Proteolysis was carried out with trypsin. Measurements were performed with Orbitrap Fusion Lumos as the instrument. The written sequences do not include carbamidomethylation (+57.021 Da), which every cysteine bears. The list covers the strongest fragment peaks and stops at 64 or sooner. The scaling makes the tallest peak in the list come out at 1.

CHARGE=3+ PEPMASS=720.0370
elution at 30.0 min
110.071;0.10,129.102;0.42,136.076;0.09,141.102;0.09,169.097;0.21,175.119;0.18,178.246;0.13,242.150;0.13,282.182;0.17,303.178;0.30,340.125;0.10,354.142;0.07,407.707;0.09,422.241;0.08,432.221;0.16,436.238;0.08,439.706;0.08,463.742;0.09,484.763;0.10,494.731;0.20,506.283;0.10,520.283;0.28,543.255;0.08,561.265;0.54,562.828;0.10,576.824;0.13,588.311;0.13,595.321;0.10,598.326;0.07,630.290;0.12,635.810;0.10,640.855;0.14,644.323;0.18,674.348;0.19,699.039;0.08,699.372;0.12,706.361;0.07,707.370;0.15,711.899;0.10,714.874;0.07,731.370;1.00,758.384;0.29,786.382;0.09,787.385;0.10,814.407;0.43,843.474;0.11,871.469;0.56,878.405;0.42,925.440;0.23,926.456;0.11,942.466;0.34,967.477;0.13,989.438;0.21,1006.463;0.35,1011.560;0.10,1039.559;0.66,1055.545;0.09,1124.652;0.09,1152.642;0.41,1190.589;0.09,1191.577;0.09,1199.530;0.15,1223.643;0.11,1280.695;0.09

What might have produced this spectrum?
IKSEHYLPAIQM[Oxidation]GIEEQR, probability 0.95

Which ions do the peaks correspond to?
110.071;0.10 imm H,129.102;0.42 unassigned,136.076;0.09 imm Y,141.102;0.09 internal-PA-CO,169.097;0.21 internal-PA,175.119;0.18 y1+,178.246;0.13 unassigned,242.150;0.13 internal-IQ,282.182;0.17 internal-LPA,303.178;0.30 y2+,340.125;0.10 unassigned,354.142;0.07 internal-SEH,407.707;0.09 y7-CH4SO++,422.241;0.08 unassigned,432.221;0.16 y3+,436.238;0.08 b7++,439.706;0.08 y7++,463.742;0.09 unassigned,484.763;0.10 b8++,494.731;0.20 y8-H2O++,506.283;0.10 unassigned,520.283;0.28 b9++,543.255;0.08 y4-H2O+,561.265;0.54 y4+,562.828;0.10 unassigned,576.824;0.13 b10++,588.311;0.13 unassigned,595.321;0.10 b5+,598.326;0.07 unassigned,630.290;0.12 unassigned,635.810;0.10 y11-NH3++,640.855;0.14 b11++,644.323;0.18 y11++,674.348;0.19 y5+,699.039;0.08 unassigned,699.372;0.12 unassigned,706.361;0.07 unassigned,707.370;0.15 unassigned,711.899;0.10 unassigned,714.874;0.07 unassigned,731.370;1.00 y6+,758.384;0.29 b6+,786.382;0.09 unassigned,787.385;0.10 unassigned,814.407;0.43 y7-CH4SO+,843.474;0.11 a7+,871.469;0.56 b7+,878.405;0.42 y7+,925.440;0.23 unassigned,926.456;0.11 unassigned,942.466;0.34 y8-CH4SO+,967.477;0.13 unassigned,989.438;0.21 y8-NH3+,1006.463;0.35 y8+,1011.560;0.10 a9+,1039.559;0.66 b9+,1055.545;0.09 y9-CH4SO+,1124.652;0.09 a10+,1152.642;0.41 b10+,1190.589;0.09 y10+,1191.577;0.09 unassigned,1199.530;0.15 unassigned,1223.643;0.11 y11-CH4SO+,1280.695;0.09 b11+

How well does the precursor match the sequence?
Since the calculated m/z is 720.0369, the error works out to +0.2 ppm.

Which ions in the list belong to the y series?
y1, y2, y3, y4, y5, y6, y7, y8, y10 and y11.

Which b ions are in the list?
b5, b6, b7, b8, b9, b10 and b11.

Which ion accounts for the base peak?
m/z 731.370 is identified as y6+, representing the last 6 residues (GIEEQR), charge 1+.